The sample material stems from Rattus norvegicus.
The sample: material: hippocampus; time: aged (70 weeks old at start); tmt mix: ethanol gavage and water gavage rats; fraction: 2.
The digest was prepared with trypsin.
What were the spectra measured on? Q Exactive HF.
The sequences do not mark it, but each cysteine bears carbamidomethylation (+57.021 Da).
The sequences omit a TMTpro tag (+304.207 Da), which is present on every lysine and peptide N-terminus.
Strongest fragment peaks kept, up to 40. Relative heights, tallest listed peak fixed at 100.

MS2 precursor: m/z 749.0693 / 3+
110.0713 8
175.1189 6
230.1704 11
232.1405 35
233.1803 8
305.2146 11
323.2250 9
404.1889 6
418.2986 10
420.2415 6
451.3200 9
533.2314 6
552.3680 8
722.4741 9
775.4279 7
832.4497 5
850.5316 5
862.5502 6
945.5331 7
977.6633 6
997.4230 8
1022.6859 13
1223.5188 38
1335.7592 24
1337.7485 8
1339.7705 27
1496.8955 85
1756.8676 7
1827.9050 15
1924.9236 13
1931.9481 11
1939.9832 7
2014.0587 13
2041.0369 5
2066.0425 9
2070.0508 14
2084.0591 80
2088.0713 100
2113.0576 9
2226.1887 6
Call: LATKPETSFEEGDGR (very high)
Molecular formula: C85[13C]14H159N21[15N]4O33
Theoretical neutral mass: 2244.1883 Da
Precursor mass error: -1.0 ppm
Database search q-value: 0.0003
Source protein: PPFIA binding protein 1 (Ppfibp1, A0A8I6ATF2)
Protein positions: 438-452
Assignments: 175.1189 -> y1; 232.1405 -> y2; 404.1889 -> y4; 533.2314 -> y5; 997.4230 -> y9; 1223.5188 -> y11; 1756.8676 -> y13; 1827.9050 -> y14; 418.2986 -> b1; 1022.6859 -> b4; 2014.0587 -> b13; 305.2146 -> tag ion